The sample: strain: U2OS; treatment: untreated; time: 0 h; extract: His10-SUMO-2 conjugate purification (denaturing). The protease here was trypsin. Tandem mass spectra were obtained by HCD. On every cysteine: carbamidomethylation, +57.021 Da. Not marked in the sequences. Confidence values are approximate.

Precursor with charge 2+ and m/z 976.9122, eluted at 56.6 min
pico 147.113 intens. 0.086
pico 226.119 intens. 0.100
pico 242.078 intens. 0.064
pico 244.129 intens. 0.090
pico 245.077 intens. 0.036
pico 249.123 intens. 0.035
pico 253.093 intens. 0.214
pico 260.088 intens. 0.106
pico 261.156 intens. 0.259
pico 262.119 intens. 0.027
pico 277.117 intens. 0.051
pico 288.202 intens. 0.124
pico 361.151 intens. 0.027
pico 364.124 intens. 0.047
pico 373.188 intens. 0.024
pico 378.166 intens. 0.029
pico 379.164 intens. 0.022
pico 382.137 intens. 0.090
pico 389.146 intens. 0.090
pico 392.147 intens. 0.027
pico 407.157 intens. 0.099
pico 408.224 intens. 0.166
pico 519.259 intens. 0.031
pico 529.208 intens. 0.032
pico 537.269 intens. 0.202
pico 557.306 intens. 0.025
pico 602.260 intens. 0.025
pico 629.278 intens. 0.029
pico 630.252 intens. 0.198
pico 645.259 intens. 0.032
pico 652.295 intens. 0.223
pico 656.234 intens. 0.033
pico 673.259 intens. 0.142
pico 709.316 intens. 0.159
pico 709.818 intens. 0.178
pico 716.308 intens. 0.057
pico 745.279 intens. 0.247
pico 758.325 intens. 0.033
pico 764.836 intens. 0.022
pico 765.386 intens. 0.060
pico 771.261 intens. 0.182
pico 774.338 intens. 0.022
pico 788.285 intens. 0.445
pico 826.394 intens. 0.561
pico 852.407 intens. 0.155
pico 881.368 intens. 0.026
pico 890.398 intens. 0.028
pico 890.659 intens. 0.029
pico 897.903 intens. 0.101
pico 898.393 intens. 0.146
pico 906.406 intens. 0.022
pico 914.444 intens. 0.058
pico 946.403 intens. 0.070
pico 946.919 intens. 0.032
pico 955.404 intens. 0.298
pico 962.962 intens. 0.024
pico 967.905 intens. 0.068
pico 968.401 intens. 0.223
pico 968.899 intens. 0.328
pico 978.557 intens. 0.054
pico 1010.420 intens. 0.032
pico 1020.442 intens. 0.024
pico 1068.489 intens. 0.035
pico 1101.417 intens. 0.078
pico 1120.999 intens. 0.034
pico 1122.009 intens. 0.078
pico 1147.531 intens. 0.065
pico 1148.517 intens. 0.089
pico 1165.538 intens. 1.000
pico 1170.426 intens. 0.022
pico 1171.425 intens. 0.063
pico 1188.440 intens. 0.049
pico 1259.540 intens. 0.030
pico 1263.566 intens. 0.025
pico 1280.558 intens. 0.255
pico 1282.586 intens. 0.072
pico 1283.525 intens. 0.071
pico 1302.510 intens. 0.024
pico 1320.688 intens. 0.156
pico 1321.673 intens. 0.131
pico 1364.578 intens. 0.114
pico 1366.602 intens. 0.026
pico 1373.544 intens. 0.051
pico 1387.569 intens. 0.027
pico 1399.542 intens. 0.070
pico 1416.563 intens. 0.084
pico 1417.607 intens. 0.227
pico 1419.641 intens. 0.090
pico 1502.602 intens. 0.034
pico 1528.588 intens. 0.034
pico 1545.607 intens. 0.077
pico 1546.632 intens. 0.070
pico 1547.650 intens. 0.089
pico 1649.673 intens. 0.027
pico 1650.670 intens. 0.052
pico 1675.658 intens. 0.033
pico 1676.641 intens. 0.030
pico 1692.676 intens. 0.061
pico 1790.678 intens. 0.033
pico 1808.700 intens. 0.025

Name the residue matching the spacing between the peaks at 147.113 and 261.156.
Difference 114.043, in line with asparagine (N) (residue mass 114.043).

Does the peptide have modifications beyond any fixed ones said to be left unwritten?
Reportable modification: yes; carbamylation on the N-terminus.

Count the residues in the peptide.
A total of 16 residues.

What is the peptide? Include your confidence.
[Carbamyl]-DTFEHDPSESIDEFNK
Certainty: very strong

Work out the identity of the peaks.
mz,ion
147.113,y1
242.078,b2-H2O
244.129,y2-NH3
245.077,int DE
249.123,int TF
253.093,int HD
260.088,b2
261.156,y2
262.119,int FN
277.117,int FE
364.124,int EHD-H2O
378.166,int TFE
379.164,a3
382.137,int EHD
389.146,b3-H2O
392.147,int DEF
407.157,b3
408.224,y3
519.259,y4-H2O
529.208,int FEHD
537.269,y4
629.278,int PSESID
652.295,y5
673.259,b5
709.316,y12²⁺
709.818,y12²⁺ M+1
764.836,y13-H2O²⁺
765.386,y6
788.285,b6
852.407,y7
897.903,y15²⁺
967.905,p-H2O²⁺
968.401,p-NH3²⁺
968.899,p-NH3²⁺ M+1
1068.489,y9
1101.417,b9
1147.531,y10-H2O
1148.517,y10-NH3
1165.538,y10
1170.426,b10-H2O
1188.440,b10
1280.558,y11
1283.525,b11-H2O
1416.563,b12
1417.607,y12
1545.607,b13
1692.676,b14

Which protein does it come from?
Bcl-2-associated transcription factor 1 (BCLAF1, Q9NYF8), residues 189 to 204.

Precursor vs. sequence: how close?
The calculated value is m/z 976.9109, and the resulting error is +1.4 ppm.

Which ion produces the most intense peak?
The m/z 1165.538 peak is y10, meaning the last 10 residues (PSESIDEFNK), charge 1+.

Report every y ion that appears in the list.
y1, y2, y3, y4, y5, y6, y7, y9, y10, y11, y12 and y15.